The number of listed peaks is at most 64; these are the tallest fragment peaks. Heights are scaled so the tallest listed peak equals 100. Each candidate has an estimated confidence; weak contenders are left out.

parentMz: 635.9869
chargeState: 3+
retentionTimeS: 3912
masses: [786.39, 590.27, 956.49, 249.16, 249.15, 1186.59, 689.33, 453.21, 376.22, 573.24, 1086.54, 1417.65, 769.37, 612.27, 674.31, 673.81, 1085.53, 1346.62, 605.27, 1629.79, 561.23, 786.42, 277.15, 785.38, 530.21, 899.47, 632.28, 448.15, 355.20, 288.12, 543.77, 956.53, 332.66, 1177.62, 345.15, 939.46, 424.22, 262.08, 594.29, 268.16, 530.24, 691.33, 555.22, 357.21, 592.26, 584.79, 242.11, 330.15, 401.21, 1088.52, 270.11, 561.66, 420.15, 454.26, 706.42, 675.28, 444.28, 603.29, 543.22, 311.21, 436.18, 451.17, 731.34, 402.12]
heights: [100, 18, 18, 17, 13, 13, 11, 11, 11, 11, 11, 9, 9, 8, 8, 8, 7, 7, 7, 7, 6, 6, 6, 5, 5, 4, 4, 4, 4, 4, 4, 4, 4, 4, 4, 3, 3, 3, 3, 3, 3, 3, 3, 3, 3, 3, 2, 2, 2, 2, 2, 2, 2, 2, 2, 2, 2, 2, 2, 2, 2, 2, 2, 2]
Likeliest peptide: YIVLAC(cam)TEGLPVHYDR (99%)
Modified residues: carbamidomethylation on C6; Theoretical neutral mass: 1904.9455 Da; Precursor error: -3.5 ppm; Matched intensity: 69%; Cleavages seen: 12 of 15; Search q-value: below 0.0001; Source protein: Ribonuclease A-domain domain-containing protein (A0A8C1QXF0); Observed mass: 1904.939 Da
Interpreted peaks:
786.39 → y6
590.27 → y4
956.49 → y8
249.16 → a2
1186.59 → y10
689.33 → y5
453.21 → y3
376.22 → b3
573.24 → y4-NH3
1417.65 → y12
769.37 → y6-NH3
612.27 → internal-PVHYD
674.31 → y11++ isotope
673.81 → y11++
1085.53 → y9
1346.62 → y11
1629.79 → y14
277.15 → b2
899.47 → y7
448.15 → internal-C(cam)TEG
288.12 → internal-TEG
939.46 → y8-NH3
268.16 → internal-GLP
584.79 → y10-H2O++
270.11 → internal-TEG-H2O
436.18 → y3-NH3

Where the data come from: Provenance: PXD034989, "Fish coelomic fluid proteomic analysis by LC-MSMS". The enzyme used for digestion was trypsin. Instrument used: timsTOF Pro.